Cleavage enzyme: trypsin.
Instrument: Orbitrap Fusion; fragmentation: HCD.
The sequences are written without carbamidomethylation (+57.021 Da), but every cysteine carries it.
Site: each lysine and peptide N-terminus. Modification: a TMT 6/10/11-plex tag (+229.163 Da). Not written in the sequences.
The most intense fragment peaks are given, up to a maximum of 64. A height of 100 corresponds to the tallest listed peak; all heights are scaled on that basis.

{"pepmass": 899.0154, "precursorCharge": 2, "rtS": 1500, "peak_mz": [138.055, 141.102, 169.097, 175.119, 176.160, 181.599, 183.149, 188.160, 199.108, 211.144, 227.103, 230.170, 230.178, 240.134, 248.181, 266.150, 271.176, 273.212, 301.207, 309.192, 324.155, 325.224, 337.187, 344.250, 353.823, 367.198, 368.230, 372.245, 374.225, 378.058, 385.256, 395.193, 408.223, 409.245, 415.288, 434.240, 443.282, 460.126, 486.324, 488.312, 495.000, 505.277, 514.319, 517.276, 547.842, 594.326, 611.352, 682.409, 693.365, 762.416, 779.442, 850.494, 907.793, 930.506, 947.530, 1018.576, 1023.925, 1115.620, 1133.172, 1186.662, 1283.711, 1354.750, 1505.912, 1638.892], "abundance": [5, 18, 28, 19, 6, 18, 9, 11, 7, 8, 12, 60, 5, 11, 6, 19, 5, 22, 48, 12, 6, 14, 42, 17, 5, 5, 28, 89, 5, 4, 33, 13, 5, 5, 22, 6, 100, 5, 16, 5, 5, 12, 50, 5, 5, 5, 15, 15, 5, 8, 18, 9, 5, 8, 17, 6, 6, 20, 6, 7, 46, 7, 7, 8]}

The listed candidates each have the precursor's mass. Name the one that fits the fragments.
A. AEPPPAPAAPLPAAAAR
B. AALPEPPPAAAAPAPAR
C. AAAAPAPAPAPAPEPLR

Final answer: C, AAAAPAPAPAPAPEPLR.

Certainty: 0.99
Peak annotations:
y1: 175.119
y3: 385.256
y5: 611.352
y7: 779.442
y9: 947.530
y14: 1354.750
b1: 301.207
b2: 372.245
b3: 443.282
b4: 514.319
b6: 682.409
b8: 850.494
y2-17: 271.176
y3-17: 368.230
y5-17: 594.326
y7-17: 762.416
y9-17: 930.506
a1: 273.212
a2: 344.250
a3: 415.288
a4: 486.324
int. AP-28: 141.102
int. AP: 169.097
int. PL-28: 183.149
int. PE-28: 199.108
int. PL: 211.144
int. PE: 227.103
int. AAP: 240.134
int. PAP: 266.150
int. PEP: 324.155
int. APAP: 337.187
int. PAPE: 395.193
int. PAPAP: 434.240
int. PAPAPA: 505.277
tag ion: 230.170